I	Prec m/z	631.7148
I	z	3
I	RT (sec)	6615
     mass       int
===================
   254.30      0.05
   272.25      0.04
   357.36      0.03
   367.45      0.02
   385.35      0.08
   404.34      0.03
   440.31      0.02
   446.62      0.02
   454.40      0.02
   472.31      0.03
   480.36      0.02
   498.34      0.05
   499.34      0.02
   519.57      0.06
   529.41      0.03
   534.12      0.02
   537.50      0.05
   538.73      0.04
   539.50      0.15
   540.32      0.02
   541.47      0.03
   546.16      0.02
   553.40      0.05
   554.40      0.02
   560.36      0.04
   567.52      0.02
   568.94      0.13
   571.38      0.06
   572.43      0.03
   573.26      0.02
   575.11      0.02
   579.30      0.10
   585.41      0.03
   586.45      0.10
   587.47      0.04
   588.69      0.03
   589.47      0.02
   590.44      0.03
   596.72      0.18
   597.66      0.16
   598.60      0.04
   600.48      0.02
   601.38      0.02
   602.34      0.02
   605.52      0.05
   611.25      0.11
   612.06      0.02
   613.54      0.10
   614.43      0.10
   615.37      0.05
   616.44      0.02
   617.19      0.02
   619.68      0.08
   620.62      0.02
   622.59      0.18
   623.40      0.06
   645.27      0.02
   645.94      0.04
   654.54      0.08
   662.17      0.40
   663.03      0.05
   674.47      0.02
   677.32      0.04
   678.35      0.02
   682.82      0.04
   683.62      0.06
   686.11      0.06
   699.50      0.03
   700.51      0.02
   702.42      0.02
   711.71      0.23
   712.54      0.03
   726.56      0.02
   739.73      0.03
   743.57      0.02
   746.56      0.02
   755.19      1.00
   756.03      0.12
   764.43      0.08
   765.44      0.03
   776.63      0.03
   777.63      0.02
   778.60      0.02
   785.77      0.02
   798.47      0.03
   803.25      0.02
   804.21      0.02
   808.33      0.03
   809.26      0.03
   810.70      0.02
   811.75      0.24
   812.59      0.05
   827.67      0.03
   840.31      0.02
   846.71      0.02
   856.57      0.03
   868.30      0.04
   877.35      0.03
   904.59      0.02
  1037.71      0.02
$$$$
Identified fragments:
- b3, 272.25
- b4, 385.35
- b5, 472.31
- y4, 529.41
- b6, 571.38
- b6 13C, 572.43
- y15(3+), 579.30
- y5, 586.45
- y5 13C, 587.47
- y11(2+), 662.17
- y6, 699.50
- y12(2+), 711.71
- y13(2+), 755.19
- y14(2+), 811.75
- y7, 827.67
- b8, 856.57
Possible peptides:
1. GTLISVERPIQLGLQLR [high, 99%]
Formula: C84H149N25O24
Calculated monoisotopic mass: 1892.1207 Da
Intensity explained: 41%
Cleavages seen: 10 of 16
Stretches of unproven order: G1-T2, E7-R8, P9-I10, L14-R17

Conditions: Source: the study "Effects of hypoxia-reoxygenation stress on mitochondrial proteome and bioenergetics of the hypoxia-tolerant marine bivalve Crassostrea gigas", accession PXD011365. The biological source of the sample is Magallana gigas. Recorded for this sample: material: gill mitochondria; extract: phosphoprotein-enriched mitochondrial proteins. Enzymatic digestion was performed using trypsin. Method used for fragmentation: CID. Fragment tolerance: 0.5 m/z.